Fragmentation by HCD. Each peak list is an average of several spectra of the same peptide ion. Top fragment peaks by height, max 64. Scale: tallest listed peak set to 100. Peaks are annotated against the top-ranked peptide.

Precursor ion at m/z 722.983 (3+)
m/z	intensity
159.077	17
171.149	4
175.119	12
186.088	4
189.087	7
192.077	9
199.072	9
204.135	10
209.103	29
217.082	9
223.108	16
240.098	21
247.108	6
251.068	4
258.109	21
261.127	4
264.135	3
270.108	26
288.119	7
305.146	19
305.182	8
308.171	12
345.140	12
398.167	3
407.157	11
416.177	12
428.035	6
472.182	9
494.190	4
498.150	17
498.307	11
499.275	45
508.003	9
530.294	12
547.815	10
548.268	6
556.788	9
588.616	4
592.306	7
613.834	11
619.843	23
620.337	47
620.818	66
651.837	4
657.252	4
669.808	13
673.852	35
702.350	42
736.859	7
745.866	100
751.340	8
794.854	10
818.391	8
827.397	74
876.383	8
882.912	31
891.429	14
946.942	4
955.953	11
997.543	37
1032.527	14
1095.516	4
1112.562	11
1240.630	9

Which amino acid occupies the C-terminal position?
Lysine (K)

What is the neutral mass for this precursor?
Mass (neutral) 2165.927 Da, computed as (m/z − 1.00728) × 3.

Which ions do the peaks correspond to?
- 745.87: y15-H3PO4²⁺
- 827.40: y16-H3PO4²⁺
- 620.82: y13-H3PO4²⁺
- 499.28: y10-H3PO4²⁺
- 702.35: y14-H3PO4²⁺
- 997.54: y10-H3PO4
- 270.11: b3-H2O
- 240.10: int. EQ-H2O
- 258.11: int. EQ
- 159.08: b2
- 891.43: y17-H3PO4²⁺
- 669.81: y13²⁺
- 345.14: int. SEQ
- 530.29: y6-H3PO4
- 416.18: b4
- 1112.56: y11-H3PO4
- 955.95: y18-H3PO4²⁺
- 407.16: int. YGAD
- 794.85: y15²⁺
- 204.14: y2
- 556.79: y11-H3PO4²⁺
- 199.07: int. SE-H2O
- 1240.63: y13-H3PO4
- 217.08: int. SE
- 472.18: y4
- 876.38: y16²⁺
- 751.34: y14²⁺
- 305.18: y3
- 288.12: b3
- 189.09: int. SE-CO
- 592.31: y12-H3PO4²⁺
- 548.27: y10²⁺
- 1095.52: y10
- 398.17: b4-H2O

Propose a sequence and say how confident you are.
ASEQYSYGADPVRDGVS[Phospho]TGK (confidence 95%)

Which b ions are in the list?
b2, b3 and b4.

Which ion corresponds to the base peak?
m/z: 745.866 | Ion: y15-H3PO4²⁺ | Description: the last 15 residues (SYGADPVRDGVSTGK), charge 2+ after loss of phosphoric acid

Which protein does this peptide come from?
Coupling protein TraD (traD, P09130), residues 505 to 524.

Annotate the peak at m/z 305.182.
What appears at m/z 305.182 is y3, namely the last 3 residues (TGK), charge 1+.